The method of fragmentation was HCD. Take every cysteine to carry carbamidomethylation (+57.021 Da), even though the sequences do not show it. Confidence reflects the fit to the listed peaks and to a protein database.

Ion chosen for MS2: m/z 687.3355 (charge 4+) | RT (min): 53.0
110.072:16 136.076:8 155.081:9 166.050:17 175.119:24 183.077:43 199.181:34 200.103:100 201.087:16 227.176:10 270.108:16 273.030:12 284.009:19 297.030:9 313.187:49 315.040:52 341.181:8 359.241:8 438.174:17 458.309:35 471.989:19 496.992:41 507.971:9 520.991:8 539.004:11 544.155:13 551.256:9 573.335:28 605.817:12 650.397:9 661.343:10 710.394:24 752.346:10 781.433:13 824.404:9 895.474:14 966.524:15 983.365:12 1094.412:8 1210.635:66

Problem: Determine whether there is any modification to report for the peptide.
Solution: Negative.

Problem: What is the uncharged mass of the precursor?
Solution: By the relation M = (m/z − 1.00728) × 4, M is 2745.313 Da.

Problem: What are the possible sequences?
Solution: AQLIQSDDDIGDHQPFANAHDVLAR (secure, 99%)

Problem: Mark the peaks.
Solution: 175.12 y1, 359.24 y3, 458.31 y4, 573.34 y5, 710.39 y6, 781.43 y7, 895.47 y8, 1210.64 y11, 605.82 y11^2, 824.40 y15^2, 200.10 b2, 313.19 b3, 183.08 b2-17, 199.18 int. LI-28, 227.18 int. LI, 438.17 int. GDHQ, 110.07 imm H

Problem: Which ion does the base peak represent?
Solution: m/z 200.103 is assigned as b2, that is, the first 2 residues (AQ), charge 1+.